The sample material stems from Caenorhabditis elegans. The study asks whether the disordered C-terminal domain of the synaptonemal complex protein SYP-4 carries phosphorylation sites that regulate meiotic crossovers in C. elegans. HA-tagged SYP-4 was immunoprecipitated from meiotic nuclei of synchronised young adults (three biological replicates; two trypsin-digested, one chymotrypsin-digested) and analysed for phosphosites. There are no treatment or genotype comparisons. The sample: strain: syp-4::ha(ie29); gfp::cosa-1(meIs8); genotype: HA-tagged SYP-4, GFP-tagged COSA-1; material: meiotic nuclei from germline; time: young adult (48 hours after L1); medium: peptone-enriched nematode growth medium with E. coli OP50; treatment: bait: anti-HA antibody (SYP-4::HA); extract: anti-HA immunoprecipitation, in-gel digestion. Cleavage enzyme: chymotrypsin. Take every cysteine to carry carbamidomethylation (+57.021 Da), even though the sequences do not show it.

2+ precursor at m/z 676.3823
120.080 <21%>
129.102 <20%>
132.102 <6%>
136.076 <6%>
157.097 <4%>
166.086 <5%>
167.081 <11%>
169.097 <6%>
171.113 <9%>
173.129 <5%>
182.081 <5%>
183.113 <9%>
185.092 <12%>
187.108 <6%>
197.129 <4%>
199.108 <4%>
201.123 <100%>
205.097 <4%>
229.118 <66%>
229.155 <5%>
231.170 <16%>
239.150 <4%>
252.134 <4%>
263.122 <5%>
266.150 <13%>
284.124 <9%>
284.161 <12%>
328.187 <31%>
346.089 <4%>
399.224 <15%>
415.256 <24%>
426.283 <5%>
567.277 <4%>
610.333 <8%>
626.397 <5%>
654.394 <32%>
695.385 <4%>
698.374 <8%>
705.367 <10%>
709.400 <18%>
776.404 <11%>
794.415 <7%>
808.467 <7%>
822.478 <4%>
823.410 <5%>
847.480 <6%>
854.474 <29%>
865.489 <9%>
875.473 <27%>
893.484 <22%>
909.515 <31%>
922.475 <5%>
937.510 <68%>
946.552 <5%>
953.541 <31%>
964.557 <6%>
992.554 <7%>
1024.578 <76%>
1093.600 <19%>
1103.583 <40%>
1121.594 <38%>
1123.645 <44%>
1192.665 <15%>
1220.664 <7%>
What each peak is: 201.123: a2; 1024.578: y10; 937.510: b9; 229.118: b2; 1123.645: y11; 1103.583: b11-H2O; 1121.594: b11; 654.394: b6; 953.541: y9; 328.187: b3; 909.515: a9; 854.474: y8; 415.256: y4; 1093.600: a11; 231.170: y2; 399.224: b4; 1192.665: a12; 266.150: int. PSV-H2O; 185.092: int. PS; 284.161: int. PSV; 167.081: int. PS-H2O; 284.124: int. PGE; 171.113: int. VA; 698.374: y7; 1220.664: b12; 808.467: b8; 132.102: y1; 187.108: int. SV; 169.097: int. SV-H2O; 426.283: int. VAVR; 626.397: a6; 157.097: int. PS-CO; 567.277: int. PGEPSV
Rank 1: DIVAVRPGEPSVL, secure, 99%
Matched intensity: 76%; Bond coverage: 9 of 12; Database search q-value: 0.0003; Protein match: Ribonuclease P protein subunit p30 (CELE_H35B03.2, V6CJB4); Location: 165-177; Precursor neutral mass: 1350.750 Da; Order not shown by the fragments: D1-I2, P7-G8, P10-S11